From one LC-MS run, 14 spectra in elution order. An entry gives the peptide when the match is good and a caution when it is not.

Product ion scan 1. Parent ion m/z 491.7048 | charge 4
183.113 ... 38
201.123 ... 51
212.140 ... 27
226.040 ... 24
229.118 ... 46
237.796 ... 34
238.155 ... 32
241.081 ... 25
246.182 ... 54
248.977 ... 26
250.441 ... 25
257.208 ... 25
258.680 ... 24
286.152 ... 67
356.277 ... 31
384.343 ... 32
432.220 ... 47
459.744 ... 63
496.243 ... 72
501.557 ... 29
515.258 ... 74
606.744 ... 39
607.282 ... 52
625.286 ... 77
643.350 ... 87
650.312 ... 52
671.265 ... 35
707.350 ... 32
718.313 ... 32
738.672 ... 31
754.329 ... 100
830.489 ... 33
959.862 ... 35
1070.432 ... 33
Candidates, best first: no reliable match
Measured neutral mass: 1962.790 Da

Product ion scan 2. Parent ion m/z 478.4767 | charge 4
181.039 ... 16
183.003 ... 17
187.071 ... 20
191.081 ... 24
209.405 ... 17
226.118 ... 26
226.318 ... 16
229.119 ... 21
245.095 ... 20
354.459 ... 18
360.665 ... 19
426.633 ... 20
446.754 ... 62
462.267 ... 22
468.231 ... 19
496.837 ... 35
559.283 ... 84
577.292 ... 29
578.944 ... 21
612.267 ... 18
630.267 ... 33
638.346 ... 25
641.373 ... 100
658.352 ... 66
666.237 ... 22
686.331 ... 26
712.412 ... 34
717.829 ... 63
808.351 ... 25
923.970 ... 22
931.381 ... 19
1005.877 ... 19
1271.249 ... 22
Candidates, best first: unknown
Measured neutral mass: 1909.878 Da

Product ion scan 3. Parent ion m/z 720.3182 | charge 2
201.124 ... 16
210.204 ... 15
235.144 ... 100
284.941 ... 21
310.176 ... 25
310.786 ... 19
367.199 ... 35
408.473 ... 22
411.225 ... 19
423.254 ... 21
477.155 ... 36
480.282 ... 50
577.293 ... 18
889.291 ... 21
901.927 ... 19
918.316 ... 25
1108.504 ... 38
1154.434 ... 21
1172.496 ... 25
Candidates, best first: none found
Measured neutral mass: 1438.622 Da

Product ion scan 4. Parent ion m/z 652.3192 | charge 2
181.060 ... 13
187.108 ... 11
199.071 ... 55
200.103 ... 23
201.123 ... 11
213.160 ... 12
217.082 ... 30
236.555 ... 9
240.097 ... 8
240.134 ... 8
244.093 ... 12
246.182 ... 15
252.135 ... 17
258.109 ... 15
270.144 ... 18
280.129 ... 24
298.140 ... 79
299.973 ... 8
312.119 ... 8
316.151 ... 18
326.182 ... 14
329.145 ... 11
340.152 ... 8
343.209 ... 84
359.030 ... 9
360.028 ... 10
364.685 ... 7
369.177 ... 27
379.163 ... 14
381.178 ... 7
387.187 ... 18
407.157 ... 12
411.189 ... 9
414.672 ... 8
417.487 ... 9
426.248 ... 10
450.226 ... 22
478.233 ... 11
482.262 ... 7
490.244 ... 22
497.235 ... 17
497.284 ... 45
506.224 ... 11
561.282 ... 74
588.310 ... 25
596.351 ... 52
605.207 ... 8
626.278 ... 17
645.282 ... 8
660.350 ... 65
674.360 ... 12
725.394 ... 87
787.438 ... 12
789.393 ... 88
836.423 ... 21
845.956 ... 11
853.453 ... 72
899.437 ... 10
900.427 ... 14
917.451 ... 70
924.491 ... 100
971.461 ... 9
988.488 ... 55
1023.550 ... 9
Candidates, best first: not identified
Measured neutral mass: 1302.624 Da

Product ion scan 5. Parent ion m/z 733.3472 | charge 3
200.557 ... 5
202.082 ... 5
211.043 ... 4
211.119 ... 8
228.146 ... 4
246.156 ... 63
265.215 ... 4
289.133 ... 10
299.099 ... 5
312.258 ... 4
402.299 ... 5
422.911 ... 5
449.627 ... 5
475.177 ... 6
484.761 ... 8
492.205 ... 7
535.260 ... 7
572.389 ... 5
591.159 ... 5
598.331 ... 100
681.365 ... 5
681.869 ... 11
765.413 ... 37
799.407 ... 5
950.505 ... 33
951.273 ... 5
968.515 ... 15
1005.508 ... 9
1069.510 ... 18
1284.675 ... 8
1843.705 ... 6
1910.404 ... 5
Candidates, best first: unidentified
Measured neutral mass: 2197.020 Da

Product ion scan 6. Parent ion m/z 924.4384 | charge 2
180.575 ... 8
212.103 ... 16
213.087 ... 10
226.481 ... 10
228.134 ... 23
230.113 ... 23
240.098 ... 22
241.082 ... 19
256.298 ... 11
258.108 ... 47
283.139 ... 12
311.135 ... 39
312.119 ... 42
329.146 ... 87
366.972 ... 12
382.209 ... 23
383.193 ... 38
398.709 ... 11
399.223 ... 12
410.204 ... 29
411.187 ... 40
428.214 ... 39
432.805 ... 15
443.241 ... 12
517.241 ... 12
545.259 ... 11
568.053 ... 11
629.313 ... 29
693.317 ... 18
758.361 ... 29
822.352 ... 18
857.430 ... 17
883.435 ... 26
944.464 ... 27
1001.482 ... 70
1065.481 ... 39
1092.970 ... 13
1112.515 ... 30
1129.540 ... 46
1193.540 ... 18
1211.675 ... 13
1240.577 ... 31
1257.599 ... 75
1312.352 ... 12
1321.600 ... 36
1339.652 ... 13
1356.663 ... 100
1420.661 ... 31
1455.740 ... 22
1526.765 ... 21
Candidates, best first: not identified
Measured neutral mass: 1846.862 Da

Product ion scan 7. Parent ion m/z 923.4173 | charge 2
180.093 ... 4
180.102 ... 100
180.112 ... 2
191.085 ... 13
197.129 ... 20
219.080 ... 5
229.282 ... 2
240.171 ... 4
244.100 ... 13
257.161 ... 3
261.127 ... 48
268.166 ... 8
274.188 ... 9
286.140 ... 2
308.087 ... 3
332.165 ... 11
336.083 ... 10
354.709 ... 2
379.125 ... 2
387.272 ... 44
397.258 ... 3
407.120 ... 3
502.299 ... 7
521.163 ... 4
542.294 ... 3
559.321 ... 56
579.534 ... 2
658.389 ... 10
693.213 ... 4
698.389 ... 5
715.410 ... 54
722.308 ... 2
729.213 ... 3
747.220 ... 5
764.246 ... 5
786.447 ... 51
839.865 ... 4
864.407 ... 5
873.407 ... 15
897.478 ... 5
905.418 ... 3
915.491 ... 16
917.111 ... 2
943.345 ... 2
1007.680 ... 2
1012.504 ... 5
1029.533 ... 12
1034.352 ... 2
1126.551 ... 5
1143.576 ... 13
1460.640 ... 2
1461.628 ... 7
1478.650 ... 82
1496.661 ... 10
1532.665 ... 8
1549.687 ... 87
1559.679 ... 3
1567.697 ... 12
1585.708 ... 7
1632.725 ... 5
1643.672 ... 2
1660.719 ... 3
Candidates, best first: not identified
Measured neutral mass: 1844.820 Da

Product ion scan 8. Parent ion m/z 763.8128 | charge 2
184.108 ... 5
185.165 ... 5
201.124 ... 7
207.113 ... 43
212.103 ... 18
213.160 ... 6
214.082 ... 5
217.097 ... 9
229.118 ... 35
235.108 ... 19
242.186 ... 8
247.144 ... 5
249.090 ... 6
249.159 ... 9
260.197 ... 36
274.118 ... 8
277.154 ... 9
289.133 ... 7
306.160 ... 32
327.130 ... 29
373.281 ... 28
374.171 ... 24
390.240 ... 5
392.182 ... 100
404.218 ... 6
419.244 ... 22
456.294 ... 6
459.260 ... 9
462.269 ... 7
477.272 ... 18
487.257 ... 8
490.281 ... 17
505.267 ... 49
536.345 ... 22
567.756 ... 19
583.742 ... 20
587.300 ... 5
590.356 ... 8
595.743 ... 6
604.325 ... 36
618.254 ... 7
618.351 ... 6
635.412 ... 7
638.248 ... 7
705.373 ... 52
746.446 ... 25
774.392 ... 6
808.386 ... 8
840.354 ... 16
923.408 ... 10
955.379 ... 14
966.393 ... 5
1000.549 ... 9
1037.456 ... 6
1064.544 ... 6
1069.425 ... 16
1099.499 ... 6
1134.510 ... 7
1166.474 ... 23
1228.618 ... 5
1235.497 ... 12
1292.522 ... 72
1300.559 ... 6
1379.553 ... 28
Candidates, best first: unknown
Measured neutral mass: 1525.611 Da

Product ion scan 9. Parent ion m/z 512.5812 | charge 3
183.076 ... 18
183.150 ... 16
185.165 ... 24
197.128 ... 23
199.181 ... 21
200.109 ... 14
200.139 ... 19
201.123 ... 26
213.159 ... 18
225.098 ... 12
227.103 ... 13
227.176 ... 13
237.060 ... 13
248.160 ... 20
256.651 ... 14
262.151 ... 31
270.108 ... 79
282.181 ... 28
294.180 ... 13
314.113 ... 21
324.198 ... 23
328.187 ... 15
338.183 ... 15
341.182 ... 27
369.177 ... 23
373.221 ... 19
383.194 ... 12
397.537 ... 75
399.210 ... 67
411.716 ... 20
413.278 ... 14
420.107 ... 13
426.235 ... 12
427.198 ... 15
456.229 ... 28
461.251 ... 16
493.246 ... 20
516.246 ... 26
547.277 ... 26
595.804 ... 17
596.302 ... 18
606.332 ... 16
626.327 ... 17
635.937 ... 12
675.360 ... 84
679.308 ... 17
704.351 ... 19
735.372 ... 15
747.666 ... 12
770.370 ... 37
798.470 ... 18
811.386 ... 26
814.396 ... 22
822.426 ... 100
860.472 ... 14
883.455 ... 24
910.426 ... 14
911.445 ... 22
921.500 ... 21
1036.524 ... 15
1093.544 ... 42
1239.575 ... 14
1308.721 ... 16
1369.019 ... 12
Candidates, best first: unassigned
Measured neutral mass: 1534.722 Da

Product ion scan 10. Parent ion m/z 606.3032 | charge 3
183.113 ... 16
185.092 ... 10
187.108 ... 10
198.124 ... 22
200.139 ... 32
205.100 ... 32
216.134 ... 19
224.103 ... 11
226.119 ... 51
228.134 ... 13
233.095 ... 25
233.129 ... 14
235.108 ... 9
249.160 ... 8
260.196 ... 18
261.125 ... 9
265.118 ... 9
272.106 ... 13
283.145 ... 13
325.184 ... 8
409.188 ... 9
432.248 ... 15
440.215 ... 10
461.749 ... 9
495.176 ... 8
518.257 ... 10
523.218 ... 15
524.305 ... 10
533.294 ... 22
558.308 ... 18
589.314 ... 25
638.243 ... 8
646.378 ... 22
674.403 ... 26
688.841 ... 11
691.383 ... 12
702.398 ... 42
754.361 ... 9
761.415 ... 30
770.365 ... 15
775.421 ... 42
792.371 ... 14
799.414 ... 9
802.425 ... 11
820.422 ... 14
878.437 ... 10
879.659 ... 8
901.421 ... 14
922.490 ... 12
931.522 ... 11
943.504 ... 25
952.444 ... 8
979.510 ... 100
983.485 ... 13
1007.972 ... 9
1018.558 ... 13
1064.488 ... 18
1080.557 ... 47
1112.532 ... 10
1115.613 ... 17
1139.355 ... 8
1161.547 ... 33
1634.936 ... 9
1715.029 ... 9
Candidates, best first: no confident match
Measured neutral mass: 1815.888 Da

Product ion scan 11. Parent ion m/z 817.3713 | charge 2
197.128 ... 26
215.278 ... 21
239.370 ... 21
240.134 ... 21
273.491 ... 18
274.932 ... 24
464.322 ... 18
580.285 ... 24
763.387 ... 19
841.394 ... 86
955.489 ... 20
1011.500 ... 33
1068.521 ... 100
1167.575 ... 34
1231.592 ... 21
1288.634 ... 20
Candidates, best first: no peptide assigned
Measured neutral mass: 1632.728 Da

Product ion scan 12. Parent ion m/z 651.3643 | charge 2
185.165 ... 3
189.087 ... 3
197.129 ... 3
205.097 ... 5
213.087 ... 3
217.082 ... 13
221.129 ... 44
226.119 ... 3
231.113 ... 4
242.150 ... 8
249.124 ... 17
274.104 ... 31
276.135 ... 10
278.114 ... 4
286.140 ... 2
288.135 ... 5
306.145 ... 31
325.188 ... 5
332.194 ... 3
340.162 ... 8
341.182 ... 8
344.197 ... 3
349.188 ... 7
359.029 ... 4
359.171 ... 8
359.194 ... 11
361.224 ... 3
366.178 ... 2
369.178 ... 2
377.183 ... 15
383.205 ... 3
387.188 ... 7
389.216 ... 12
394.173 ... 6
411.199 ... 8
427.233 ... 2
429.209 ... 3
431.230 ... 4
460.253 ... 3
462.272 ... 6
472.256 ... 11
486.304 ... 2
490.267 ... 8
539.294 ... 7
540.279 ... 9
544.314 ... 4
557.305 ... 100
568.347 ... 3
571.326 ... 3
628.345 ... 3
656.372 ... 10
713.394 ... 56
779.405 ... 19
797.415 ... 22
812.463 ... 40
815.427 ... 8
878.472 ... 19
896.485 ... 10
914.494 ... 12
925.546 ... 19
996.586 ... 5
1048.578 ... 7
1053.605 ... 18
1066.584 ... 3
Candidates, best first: unidentified
Measured neutral mass: 1300.714 Da

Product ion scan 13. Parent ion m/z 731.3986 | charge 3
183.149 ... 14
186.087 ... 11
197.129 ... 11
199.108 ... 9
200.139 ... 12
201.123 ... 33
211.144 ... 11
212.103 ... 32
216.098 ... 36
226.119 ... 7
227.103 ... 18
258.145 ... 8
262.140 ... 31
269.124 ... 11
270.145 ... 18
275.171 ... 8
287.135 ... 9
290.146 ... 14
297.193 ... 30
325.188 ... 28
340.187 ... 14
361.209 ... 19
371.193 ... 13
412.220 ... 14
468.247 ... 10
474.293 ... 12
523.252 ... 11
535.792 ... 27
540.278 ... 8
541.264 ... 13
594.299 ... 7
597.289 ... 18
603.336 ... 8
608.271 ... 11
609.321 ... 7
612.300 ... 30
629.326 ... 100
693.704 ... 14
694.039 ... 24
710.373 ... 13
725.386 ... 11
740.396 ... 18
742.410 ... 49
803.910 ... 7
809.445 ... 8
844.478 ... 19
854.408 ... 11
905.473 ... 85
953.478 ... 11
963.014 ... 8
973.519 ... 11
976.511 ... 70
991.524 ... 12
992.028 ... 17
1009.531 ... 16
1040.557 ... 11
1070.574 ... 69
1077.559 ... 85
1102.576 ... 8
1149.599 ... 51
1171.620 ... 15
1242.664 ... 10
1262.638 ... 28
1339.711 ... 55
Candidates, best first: no reliable match
Measured neutral mass: 2191.174 Da
Several fragments fit a peptide of similar m/z: SLGQTAYLPLEDR, charge 2, m/z 731.88; its peaks: 201.123 (b2), 258.145 (b3), 290.146 (y2), 629.326 (y5), 742.410 (y6), 905.473 (y7), 976.511 (y8), 1077.559 (y9), 1262.638 (y11)

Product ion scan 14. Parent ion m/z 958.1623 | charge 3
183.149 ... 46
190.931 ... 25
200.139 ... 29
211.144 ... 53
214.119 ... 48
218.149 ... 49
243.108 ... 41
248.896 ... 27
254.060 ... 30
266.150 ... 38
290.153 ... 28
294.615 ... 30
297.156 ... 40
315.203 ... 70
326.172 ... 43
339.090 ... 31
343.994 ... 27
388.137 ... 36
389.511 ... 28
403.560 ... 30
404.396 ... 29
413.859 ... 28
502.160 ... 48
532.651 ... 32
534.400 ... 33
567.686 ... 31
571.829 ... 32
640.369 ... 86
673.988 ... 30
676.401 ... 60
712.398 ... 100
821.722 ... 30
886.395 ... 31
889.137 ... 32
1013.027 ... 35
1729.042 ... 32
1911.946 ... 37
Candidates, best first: unassigned
Measured neutral mass: 2871.465 Da

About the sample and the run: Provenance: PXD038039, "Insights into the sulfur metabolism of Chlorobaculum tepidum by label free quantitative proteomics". The material is from Chlorobaculum tepidum TLS. Sample details: material: extracellular sulfur globules; time: 40 hours post incubation. Digestion protease: trypsin. Precursors were fragmented using HCD.